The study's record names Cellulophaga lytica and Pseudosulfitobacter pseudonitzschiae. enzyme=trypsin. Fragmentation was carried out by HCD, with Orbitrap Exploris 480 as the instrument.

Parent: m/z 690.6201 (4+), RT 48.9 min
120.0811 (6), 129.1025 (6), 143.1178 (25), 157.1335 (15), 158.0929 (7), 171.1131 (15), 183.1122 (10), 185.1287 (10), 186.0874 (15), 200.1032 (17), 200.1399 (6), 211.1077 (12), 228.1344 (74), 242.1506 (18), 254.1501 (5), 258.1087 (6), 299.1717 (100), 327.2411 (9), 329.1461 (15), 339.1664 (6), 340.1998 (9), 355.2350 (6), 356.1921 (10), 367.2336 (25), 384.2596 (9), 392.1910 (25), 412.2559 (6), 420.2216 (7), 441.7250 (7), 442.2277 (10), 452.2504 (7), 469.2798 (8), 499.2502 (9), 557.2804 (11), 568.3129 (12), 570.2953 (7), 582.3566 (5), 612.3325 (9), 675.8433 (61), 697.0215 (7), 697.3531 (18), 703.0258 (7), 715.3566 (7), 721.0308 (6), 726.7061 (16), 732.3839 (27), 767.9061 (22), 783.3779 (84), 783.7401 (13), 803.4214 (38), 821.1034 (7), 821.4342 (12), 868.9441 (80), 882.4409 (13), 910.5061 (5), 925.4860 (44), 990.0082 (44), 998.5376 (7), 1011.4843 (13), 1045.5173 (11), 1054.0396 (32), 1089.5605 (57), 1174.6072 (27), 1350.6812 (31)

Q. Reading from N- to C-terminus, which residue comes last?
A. Arginine, R.

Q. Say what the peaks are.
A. 420.2216 y4, 557.2804 y5 +H, 783.3779 y7 +PE, 392.1910 y7++, 882.4409 y8 +V, 441.7250 y8++, 1011.4843 y9 +E, 570.2953 y10++ +K, 1350.6812 y12 +PN, 675.8433 y12++, 732.3839 y13++ +L, 767.9061 y14++ +A, 803.4214 y15++ +A, 868.9441 y16++ +M, 925.4860 y17++ +I, 990.0082 y18++ +E, 1054.0396 y19++ +Q, 703.0258 y19+++, 1089.5605 y20++ +A, 726.7061 y20+++, 1174.6072 y22++ +GI, 821.1034 y23+++ +I, 228.1344 b2 +IN, 299.1717 b3 +A, 412.2559 b4 +I, 469.2798 b5 +G, 582.3566 b6 +I, 910.5061 b9 +AQE, 158.0929 y1-NH3, 1045.5173 y19-NH3++, 211.1077 b2-NH3, 452.2504 b5-NH3, 200.1399 a2, 384.2596 a4, 143.1178 internal IG-CO, 157.1335 internal AI-CO, 171.1131 internal IG, 185.1287 internal AI, 186.0874 internal NA, 200.1032 internal AQ, 242.1506 internal AIG, 258.1087 internal QE, 329.1461 internal AQE, 340.1998 internal PNK, 355.2350 internal AIGI, 356.1921 internal NAIG, 442.2277 internal IAQE, 568.3129 internal PNKEV, 821.4342 y23+++ M+1

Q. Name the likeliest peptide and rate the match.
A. INAIGIAQEIMAALPNKEVPEHTSGR
Match probability: 99%

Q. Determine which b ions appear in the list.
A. b2, b3, b4, b5, b6 and b9.

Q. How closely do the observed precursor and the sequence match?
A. Using the theoretical m/z of 690.6182, one obtains an error of +2.8 ppm.

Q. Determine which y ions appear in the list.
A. y4, y5, y7, y8, y9, y10, y12, y13, y14, y15, y16, y17, y18, y19, y20, y22 and y23.

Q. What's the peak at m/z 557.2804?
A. The peak at m/z 557.2804 comes from y5, that is, the last 5 residues (HTSGR), charge 1+.